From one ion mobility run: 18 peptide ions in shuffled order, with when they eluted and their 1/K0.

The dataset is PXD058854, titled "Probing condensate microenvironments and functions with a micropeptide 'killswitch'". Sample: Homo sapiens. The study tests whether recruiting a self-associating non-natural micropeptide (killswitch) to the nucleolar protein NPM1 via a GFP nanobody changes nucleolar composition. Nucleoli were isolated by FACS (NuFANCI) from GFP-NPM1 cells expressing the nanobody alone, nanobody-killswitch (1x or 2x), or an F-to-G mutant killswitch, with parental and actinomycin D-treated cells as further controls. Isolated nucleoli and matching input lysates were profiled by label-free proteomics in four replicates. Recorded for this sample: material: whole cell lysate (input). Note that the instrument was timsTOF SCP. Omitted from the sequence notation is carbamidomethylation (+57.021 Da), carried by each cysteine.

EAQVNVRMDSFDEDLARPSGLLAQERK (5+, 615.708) RT 39.9 min; 1/K0 = 0.914
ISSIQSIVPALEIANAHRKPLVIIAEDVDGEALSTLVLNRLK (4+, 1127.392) RT 62.0 min; 1/K0 = 1.162
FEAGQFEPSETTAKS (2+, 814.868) RT 26.6 min; 1/K0 = 1.033
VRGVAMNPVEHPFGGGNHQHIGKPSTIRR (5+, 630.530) RT 21.1 min; 1/K0 = 0.923
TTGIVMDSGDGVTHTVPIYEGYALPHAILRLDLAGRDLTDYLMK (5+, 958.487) RT 61.3 min; 1/K0 = 1.156
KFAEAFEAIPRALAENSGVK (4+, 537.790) RT 43.3 min; 1/K0 = 0.799
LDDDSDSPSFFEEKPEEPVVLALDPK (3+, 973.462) RT 50.3 min; 1/K0 = 1.081
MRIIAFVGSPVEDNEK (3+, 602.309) RT 39.6 min; 1/K0 = 0.825
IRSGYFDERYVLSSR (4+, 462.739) RT 30.5 min; 1/K0 = 0.764
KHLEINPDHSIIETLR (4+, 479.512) RT 32.0 min; 1/K0 = 0.835
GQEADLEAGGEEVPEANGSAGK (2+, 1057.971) RT 23.2 min; 1/K0 = 1.167
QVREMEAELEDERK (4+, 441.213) RT 19.6 min; 1/K0 = 0.752
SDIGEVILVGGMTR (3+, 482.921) RT 44.6 min; 1/K0 = 0.805
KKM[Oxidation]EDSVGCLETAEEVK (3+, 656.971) RT 23.5 min; 1/K0 = 0.864
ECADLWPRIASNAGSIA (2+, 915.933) RT 44.8 min; 1/K0 = 1.127
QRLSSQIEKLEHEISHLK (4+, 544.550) RT 39.7 min; 1/K0 = 0.808
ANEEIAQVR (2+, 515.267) RT 16.3 min; 1/K0 = 0.840
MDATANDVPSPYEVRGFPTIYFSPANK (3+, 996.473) RT 49.6 min; 1/K0 = 1.025